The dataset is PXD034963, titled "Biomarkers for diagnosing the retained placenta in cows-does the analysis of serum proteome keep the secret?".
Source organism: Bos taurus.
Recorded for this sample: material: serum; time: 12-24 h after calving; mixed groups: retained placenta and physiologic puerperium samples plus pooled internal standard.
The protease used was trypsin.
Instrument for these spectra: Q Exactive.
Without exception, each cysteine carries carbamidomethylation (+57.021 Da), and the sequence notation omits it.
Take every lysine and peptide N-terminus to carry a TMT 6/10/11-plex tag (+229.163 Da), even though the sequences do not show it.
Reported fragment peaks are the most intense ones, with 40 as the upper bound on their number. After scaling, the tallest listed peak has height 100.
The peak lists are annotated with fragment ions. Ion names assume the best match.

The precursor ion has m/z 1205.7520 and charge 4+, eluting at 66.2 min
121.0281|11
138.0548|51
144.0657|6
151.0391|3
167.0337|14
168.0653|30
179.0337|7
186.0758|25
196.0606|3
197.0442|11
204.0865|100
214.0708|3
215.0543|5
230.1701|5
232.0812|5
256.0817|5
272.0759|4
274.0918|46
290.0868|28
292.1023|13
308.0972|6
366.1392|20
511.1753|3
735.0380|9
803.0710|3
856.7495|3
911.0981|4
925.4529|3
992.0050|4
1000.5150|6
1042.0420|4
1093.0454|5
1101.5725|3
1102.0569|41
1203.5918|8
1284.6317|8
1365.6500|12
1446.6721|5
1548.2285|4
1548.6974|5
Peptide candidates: unassigned